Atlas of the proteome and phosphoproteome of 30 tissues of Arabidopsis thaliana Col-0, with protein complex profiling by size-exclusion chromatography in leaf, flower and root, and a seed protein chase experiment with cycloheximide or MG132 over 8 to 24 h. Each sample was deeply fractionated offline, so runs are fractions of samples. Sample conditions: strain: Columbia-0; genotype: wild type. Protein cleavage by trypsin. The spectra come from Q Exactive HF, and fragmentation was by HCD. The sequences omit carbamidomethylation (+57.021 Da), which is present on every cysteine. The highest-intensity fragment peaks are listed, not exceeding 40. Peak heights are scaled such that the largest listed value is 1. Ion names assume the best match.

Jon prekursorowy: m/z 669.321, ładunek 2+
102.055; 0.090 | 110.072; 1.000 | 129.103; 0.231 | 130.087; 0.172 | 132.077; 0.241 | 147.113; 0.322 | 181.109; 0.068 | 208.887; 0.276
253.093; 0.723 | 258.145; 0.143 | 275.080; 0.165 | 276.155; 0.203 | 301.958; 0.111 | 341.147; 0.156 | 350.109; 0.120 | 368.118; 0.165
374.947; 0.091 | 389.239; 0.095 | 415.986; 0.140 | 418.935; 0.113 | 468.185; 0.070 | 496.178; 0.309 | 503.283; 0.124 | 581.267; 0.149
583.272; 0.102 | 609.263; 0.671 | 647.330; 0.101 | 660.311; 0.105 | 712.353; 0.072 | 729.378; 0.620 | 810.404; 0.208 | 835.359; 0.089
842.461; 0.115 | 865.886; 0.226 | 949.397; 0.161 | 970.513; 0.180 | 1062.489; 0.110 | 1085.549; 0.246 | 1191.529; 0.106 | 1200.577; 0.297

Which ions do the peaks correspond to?
y1 +K	147.113
y2 +E	276.155
y3 +L	389.239
y4 +N	503.283
y6 +PE	729.378
y7 +L	842.461
y9 +GA	970.513
y10 +D	1085.549
y11 +D	1200.577
b2 +HD	253.093
b3 +D	368.118
b5 +GA	496.178
b6 +L	609.263
b8 +PE	835.359
b9 +N	949.397
b10 +L	1062.489
b11 +E	1191.529
y1-H2O	129.103
y1-NH3	130.087
y2-H2O	258.145
y6-NH3	712.353
b3-H2O	350.109
a5	468.185
a6	581.267
parent-H2O++	660.311
internal PEN	341.147
internal PENLE	583.272
immonium E	102.055
immonium H	110.072

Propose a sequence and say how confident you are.
HDDGALPENLEK (very strong, 99%)

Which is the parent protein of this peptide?
Pyruvate, phosphate dikinase regulatory protein 1, chloroplastic (RP1, O49562), residues 251 to 262; number of other genes with the same peptide: 3.